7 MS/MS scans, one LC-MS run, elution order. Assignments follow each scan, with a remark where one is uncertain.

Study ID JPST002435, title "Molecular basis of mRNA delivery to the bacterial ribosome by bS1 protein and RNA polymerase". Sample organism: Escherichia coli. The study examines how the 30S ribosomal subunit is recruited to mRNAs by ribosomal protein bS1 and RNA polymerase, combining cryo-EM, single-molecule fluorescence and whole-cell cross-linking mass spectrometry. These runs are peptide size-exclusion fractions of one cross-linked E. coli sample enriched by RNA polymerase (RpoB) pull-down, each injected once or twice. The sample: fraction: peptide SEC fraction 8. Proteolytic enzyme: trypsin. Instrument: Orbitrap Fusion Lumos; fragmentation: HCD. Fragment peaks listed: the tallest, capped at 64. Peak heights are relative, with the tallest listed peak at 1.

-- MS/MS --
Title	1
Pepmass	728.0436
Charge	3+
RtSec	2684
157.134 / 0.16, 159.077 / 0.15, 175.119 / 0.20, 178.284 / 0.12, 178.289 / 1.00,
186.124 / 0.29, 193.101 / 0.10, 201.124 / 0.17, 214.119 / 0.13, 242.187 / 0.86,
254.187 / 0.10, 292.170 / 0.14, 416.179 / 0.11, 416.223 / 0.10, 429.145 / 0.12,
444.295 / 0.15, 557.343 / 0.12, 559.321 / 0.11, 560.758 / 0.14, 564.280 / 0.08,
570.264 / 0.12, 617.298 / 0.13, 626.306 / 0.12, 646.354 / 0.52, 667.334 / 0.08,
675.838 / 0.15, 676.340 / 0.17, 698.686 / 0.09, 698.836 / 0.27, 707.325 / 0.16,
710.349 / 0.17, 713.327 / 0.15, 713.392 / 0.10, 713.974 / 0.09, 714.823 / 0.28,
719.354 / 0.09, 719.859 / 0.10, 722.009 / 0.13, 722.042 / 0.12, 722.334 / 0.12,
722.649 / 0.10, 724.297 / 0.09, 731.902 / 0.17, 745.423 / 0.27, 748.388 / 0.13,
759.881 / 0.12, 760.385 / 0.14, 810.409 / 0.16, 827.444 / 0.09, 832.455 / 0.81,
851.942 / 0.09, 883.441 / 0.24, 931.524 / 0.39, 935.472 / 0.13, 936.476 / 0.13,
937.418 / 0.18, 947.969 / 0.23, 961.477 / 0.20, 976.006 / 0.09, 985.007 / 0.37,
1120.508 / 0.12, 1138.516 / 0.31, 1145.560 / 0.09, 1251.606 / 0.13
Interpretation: NVVSEAHNEGTIVSVSDGVIR
Confidence: 99%
Close rivals: none close
Matched peaks: y1 +R 175.12, y4 +GVI 444.30, y5 +D 559.32, y6 +S 646.35, y7 +V 745.42, y8 +S 832.46, y9 +V 931.52, y18^2+ 935.47, y19^2+ +V 985.01, b2 +NV 214.12, b11 1138.52, b12 +I 1251.61, b12^2+ 626.31, b13^2+ +V 675.84, b14^2+ +S 719.35, b19^2+ 947.97, y17-NH3^2+ 883.44, y19-H2O^2+ 976.01, b11-H2O 1120.51, b11-H2O^2+ 560.76, b12-H2O^2+ 617.30, b14-H2O^2+ 710.35, b15-H2O^2+ 759.88, a2 186.12, precursor-H2O^3+ 722.04, internal GT 159.08, b13^2+ M+1 676.34, b14^2+ M+1 719.86, b15-H2O^2+ M+1 760.39

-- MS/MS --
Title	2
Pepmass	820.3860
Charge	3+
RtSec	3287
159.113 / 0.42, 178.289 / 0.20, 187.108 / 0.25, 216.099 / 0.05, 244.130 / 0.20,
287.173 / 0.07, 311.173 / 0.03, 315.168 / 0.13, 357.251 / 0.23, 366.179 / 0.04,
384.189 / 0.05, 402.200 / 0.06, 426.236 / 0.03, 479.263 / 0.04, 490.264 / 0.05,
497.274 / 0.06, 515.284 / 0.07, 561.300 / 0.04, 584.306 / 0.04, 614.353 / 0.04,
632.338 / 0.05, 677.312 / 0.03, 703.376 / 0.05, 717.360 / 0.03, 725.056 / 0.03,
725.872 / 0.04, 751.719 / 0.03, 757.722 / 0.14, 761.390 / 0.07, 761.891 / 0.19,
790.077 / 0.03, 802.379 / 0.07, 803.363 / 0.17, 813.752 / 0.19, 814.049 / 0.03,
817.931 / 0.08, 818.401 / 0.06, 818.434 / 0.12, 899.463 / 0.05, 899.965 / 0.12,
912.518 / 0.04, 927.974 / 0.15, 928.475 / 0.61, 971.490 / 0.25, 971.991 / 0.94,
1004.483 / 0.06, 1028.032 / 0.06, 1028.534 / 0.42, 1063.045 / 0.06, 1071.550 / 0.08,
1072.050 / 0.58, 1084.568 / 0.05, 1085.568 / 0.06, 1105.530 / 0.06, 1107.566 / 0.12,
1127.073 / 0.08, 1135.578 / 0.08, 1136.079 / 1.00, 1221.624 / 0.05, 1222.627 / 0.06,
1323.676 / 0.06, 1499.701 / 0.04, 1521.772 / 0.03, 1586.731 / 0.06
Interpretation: HQLM(+15.99)VEQLDNETWDAAADTVR at M+1
Confidence: 80%
Close rivals: none close
Matched peaks: y4 490.26, y5 +A 561.30, y6 +A 632.34, y7 +A 703.38, y8 +D 818.40, y9 +W 1004.48, y10 +T 1105.53, b11^2+ 677.31, precursor-H2O^3+ 814.05

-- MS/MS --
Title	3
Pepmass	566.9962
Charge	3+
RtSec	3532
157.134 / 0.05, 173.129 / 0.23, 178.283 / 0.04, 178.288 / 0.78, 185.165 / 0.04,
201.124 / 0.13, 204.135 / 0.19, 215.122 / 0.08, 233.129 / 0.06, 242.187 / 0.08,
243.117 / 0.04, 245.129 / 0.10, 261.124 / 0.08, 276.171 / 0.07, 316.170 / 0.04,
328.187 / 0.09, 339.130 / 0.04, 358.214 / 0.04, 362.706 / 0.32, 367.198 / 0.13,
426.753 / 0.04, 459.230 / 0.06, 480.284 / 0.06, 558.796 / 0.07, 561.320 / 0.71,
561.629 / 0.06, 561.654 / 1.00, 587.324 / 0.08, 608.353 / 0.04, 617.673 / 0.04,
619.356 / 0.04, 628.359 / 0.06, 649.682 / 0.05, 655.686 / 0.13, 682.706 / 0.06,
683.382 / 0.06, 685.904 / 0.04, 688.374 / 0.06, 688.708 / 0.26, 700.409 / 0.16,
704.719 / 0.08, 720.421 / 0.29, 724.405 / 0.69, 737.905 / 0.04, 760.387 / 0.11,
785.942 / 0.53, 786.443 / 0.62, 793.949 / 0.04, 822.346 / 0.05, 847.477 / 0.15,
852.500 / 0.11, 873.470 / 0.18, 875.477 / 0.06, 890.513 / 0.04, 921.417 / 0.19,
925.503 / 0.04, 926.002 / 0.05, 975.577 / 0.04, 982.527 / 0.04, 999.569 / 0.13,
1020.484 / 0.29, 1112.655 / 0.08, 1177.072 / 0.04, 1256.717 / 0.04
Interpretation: KMALE(+14.02)LFKPFIYGK
Confidence: 90%
Close rivals: none close
Matched peaks: y2 +GK 204.14, y3 +Y 367.20, y4 +I 480.28, y6 +PF 724.41, y6^2+ 362.71, y7 +K 852.50, y7^2+ 426.75, y8 +F 999.57, y9 +L 1112.66, y10^2+ +E(+14.02) 628.36, y12^2+ +AL 720.42, y13^2+ +M 785.94, b5 587.32, b6 +L 700.41, b7 +F 847.48, b8 +K 975.58, y10-H2O^2+ 619.36, b2-NH3 243.12, b6-NH3 683.38, precursor-NH3^3+ 561.32, internal PF 245.13, internal FK 276.17, internal MAL 316.17, internal ALE(+14.02) 328.19, internal PFI 358.21, internal MALE(+14.02) 459.23, precursor-NH3^3+ M+1 561.65, y13^2+ M+1 786.44

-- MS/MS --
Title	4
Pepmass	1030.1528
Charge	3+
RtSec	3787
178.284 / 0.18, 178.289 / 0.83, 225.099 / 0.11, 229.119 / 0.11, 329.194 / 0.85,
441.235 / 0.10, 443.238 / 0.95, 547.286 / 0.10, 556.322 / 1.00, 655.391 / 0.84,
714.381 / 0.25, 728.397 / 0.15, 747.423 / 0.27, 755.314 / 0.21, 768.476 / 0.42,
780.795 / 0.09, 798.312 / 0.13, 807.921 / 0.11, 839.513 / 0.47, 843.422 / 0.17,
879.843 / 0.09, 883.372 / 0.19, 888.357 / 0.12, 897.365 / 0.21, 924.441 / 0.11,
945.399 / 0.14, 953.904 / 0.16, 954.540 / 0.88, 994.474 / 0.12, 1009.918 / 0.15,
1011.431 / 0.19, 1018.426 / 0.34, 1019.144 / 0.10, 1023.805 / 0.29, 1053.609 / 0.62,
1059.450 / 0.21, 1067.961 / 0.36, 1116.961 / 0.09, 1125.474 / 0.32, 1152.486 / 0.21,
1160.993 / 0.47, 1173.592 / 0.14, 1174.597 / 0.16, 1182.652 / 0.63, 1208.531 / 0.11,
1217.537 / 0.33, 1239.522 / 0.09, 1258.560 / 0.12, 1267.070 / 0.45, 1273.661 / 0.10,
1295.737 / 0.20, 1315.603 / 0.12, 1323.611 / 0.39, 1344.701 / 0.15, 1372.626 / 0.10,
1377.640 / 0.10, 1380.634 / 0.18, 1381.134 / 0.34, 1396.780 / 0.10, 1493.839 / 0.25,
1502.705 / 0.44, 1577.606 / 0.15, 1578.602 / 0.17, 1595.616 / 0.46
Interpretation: SHWSEQQQNNDN(-17.03)GSPTLEVDALVLNPGR
Confidence: 55%
Close rivals: SHWSEQQQNN(-17.03)DNGSPTLEVDALVLNPGR (prob. 15%)
Localization is not certain.
Matched peaks (top candidate): y3 +PGR 329.19, y4 +N 443.24, y5 +L 556.32, y6 +V 655.39, y7 +L 768.48, y8 +A 839.51, y9 +D 954.54, y10 +V 1053.61, y11 +E 1182.65, y12 +L 1295.74, y13 +T 1396.78, y14 +P 1493.84, y14^2+ 747.42, b2 +SH 225.10, b6 755.31, b7 +Q 883.37, b8 +Q 1011.43, b9 +N 1125.47, b10 +N 1239.52, b14 1595.62, b14^2+ 798.31, b16^2+ +PT 897.37, b17^2+ +L 953.90, b18^2+ +E 1018.43, b19^2+ +V 1067.96, b21^2+ +DA 1160.99, b22^2+ +L 1217.54, b23^2+ +V 1267.07, b24^2+ +L 1323.61, b25^2+ +N 1380.63, b14-H2O 1577.61, b14-NH3 1578.60, b16-H2O^2+ 888.36, b17-NH3^2+ 945.40, b18-NH3^2+ 1009.92, b19-NH3^2+ 1059.45, b20-NH3^2+ 1116.96, b21-NH3^2+ 1152.49, b22-H2O^2+ 1208.53, b23-NH3^2+ 1258.56, internal EV 229.12, internal PTLE 441.24, b25^2+ M+1 1381.13

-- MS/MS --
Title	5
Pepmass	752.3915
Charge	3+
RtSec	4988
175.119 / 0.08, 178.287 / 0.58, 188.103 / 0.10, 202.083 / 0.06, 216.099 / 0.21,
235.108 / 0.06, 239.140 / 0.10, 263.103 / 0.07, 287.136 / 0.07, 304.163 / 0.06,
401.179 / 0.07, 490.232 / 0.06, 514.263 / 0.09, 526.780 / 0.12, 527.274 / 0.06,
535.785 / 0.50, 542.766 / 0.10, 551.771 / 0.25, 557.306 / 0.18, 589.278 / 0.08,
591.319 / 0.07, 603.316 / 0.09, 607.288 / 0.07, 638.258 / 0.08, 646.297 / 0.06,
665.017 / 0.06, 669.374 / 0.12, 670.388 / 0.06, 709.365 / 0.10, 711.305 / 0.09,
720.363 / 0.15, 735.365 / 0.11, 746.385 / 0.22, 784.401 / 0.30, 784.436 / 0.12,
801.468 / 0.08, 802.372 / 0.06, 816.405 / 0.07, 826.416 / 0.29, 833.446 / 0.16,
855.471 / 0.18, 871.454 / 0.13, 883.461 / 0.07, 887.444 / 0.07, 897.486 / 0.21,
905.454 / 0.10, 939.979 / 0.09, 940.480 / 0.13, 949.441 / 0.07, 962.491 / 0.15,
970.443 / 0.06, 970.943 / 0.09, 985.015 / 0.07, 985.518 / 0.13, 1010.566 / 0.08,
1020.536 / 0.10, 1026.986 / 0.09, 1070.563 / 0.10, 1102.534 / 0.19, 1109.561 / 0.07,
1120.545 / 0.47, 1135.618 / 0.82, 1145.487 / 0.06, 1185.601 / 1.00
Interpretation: DFLNLFSYTGSATVHAGLGGAR at M+1
Confidence: 50%
Close rivals: none close
Matched peaks: y1 +R 175.12, y15^2+ 709.37, y17^2+ +FS 826.42, y19^2+ +NL 939.98, b2 +DF 263.10, b4 +LN 490.23, b5 +L 603.32, a2 235.11, y19^2+ M+1 940.48

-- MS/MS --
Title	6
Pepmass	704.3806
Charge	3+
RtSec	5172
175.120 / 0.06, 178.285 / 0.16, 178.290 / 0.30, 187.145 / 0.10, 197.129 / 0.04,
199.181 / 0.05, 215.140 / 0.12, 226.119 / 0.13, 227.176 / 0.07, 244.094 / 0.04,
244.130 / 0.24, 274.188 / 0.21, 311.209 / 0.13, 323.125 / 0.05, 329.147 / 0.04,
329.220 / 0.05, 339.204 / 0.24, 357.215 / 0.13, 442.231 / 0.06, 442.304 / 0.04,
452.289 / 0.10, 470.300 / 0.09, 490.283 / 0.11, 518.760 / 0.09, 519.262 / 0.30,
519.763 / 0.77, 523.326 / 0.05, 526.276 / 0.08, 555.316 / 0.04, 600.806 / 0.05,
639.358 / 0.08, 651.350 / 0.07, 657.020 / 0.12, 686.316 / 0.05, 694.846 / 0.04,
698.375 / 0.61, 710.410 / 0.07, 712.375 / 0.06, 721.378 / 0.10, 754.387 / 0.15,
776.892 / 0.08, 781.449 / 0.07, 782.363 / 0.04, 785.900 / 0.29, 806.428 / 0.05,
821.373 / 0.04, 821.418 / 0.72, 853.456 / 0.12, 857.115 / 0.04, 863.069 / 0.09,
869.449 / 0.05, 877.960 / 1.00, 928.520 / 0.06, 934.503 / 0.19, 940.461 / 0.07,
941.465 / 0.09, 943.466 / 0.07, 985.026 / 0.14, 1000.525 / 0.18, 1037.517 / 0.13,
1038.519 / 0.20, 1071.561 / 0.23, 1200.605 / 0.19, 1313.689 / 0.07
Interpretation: AATILAEQLEAFVDLHDVR
Confidence: 75%
Close rivals: none close
Matched peaks: y1 +R 175.12, y2 +V 274.19, y4 +HD 526.28, y5 +L 639.36, y6 +D 754.39, y7 +V 853.46, y8 +F 1000.53, y9 +A 1071.56, y10 +E 1200.61, y10^2+ 600.81, y11 +L 1313.69, y12^2+ +Q 721.38, y13^2+ +E 785.90, y14^2+ +A 821.42, y15^2+ +L 877.96, y16^2+ +I 934.50, y17^2+ +T 985.03, y17^3+ 657.02, b3 +AAT 244.13, b4 +I 357.22, b5 +L 470.30, y12-H2O^2+ 712.38, y13-H2O^2+ 776.89, y15-NH3^2+ 869.45, b3-H2O 226.12, b4-H2O 339.20, b5-H2O 452.29, b6-H2O 523.33, a4 329.22, a5 442.30, precursor-H2O^3+ 698.38, internal TI-CO 187.15, internal TI-H2O 197.13, internal IL-CO 199.18, internal TI 215.14, internal IL 227.18, internal AEQ 329.15, internal LAEQ 442.23

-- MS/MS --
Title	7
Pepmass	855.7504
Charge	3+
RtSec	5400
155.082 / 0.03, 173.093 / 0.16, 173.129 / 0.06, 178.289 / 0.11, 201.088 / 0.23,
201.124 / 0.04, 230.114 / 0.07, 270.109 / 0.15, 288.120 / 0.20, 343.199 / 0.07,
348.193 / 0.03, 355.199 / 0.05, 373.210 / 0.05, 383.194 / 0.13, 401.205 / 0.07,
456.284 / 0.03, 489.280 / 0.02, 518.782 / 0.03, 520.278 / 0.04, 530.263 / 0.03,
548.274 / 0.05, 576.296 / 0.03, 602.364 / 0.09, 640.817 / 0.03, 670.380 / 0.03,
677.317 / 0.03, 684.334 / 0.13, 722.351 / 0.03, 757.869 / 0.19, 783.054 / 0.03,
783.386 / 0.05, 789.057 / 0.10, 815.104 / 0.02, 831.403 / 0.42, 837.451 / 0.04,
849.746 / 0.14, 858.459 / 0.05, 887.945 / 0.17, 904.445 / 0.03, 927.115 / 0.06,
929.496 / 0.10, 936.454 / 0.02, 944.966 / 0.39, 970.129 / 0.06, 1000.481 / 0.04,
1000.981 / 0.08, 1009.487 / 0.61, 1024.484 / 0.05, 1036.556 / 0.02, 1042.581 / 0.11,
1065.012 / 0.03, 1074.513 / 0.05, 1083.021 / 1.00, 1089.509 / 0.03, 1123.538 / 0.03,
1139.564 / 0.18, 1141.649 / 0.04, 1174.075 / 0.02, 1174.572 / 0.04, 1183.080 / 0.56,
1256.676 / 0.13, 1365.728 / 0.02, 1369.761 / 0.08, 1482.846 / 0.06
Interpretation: AESLFENLFFSEDRYDLSAVGR
Confidence: 99%
Close rivals: none close
Matched peaks: y5 489.28, y6 +L 602.36, y9 +RYD 1036.56, y9^2+ 518.78, y10^2+ +D 576.30, y11^2+ +E 640.82, y12^2+ +S 684.33, y13^2+ +F 757.87, y14^2+ +F 831.40, y15^2+ +L 887.95, y16^2+ +N 944.97, y17^2+ +E 1009.49, y18^2+ +F 1083.02, y19^2+ +L 1139.56, y20^2+ +S 1183.08, y20^3+ 789.06, b2 +AE 201.09, b3 +S 288.12, b4 +L 401.21, b5 +F 548.27, b6 +E 677.32, b8 +NL 904.45, y16-NH3^2+ 936.45, y17-H2O^2+ 1000.48, y17-NH3^2+ 1000.98, y18-NH3^2+ 1074.51, y20-H2O^2+ 1174.08, y20-NH3^2+ 1174.57, b3-H2O 270.11, b4-H2O 383.19, b5-H2O 530.26, a2 173.09, a4 373.21, a5 520.28, precursor-H2O^3+ 849.75, internal SL-CO 173.13, internal SL 201.12, internal SLF 348.19